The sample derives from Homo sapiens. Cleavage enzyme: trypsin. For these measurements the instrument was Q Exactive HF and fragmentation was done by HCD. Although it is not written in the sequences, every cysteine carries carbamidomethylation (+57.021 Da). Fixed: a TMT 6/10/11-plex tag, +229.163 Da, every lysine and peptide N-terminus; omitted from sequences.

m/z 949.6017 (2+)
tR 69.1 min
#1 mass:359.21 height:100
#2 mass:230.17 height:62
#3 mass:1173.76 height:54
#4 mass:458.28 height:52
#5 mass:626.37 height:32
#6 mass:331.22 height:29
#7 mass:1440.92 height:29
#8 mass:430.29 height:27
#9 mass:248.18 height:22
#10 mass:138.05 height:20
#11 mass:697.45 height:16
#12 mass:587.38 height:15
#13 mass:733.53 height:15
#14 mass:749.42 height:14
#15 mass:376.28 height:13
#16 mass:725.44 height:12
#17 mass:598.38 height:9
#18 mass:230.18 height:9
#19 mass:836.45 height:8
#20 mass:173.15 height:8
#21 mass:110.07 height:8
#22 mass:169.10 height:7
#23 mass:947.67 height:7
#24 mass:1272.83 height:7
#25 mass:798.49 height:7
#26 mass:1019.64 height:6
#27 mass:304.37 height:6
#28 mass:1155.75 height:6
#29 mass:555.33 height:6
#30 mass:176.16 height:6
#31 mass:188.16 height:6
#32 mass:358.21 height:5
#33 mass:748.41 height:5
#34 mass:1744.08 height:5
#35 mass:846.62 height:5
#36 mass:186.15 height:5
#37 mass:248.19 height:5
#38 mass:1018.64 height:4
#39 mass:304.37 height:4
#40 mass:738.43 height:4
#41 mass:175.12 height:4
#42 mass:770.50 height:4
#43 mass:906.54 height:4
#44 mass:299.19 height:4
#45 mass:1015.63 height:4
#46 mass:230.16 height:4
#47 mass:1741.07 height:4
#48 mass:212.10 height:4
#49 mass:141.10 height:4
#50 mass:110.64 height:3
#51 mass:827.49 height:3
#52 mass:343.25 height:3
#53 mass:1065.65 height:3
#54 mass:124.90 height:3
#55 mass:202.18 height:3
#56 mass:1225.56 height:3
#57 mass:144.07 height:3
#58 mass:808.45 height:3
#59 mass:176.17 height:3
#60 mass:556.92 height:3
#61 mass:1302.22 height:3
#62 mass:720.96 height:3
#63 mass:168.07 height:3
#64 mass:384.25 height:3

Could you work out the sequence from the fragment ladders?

The uncharged mass of the precursor at m/z 949.6017 (2+) is 1897.189 Da.

y series, C-terminal residue first, counted from water plus a proton (19.018):
y1 376.28: +357.26 = K(+229.16)
y2 733.53: +357.25 = K(+229.16)
y3 846.62: +113.09 = L/I
y4 947.67: +101.05 = T
y6 1173.76: +226.09 = possibly E + P (order not shown)
y7 1272.83: +99.07 = V
y9 1440.92: +168.09 = possibly A + P (order not shown)
The gap from the last y ion to the whole peptide (MH+) is 457.28, which corresponds to possibly D + L/I, or E + V, or M + P, after taking off the terminal +229.16 (order not shown)

b series, reading in from the N-terminus, initial value a proton (1.007):
b1 359.21: +358.20 = E with the terminal +229.16
b2 458.28: +99.07 = V
b3 555.33: +97.05 = P
b4 626.37: +71.04 = A
b5 725.44: +99.07 = V

Partial sequence: EVPAV<226.09>TLKK. L = Leu or Ile.

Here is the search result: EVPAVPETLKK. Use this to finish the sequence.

- PE: calculated 226.095, observed 226.09
Calculated mass 1897.186 Da; observed 1897.189 Da.

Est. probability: 99%
Ion assignments:
141.10	internal-PA-CO
169.10	internal-PA
230.17	cleaved tag
331.22	a1
359.21	b1
376.28	y1
430.29	a2
458.28	b2
555.33	b3
587.38	y6 2+
598.38	a4
626.37	b4
697.45	a5
720.96	y9 2+
725.44	b5
733.53	y2
770.50	y10 2+
798.49	internal-PETLK
846.62	y3
947.67	y4
1155.75	y6-H2O
1173.76	y6
1272.83	y7
1440.92	y9